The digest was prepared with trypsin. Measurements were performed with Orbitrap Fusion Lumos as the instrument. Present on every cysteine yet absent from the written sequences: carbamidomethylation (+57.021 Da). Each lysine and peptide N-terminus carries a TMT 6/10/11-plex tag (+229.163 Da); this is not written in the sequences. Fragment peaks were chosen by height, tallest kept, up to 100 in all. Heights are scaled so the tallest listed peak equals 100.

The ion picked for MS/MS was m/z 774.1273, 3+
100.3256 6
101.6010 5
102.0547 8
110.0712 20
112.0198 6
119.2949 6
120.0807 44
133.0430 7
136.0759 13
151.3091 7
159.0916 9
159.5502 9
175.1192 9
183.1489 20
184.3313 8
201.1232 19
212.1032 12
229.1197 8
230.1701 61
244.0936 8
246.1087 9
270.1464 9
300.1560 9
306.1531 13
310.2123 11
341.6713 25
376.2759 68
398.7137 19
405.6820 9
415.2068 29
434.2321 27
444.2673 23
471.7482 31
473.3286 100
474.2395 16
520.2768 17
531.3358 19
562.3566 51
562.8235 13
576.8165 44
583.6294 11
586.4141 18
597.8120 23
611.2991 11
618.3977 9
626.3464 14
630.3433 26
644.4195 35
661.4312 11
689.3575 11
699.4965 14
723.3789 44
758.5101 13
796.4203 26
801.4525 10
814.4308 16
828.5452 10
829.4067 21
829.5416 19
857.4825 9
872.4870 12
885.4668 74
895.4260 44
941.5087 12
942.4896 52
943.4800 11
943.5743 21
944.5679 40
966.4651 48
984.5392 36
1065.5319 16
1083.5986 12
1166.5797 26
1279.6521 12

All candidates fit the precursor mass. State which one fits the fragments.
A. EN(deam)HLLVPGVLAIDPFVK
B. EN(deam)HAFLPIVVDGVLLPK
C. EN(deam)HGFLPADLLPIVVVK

Option B. Matching b and y ions: 5 for A, 15 for B and 4 for C.

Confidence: 0.98
Identified fragments: 102.0547 Imm-E, 110.0712 Imm-H, 120.0807 Imm-F, 230.1701 tag ion, 306.1531 b3^2, 310.2123 internal-PIV, 341.6713 b4^2, 376.2759 y1, 415.2068 b5^2, 471.7482 b6^2, 473.3286 y2, 474.2395 b2, 520.2768 b7^2, 576.8165 b8^2, 586.4141 y3, 611.2991 b3, 626.3464 b9^2, 699.4965 y4, 829.4067 b5, 942.4896 b6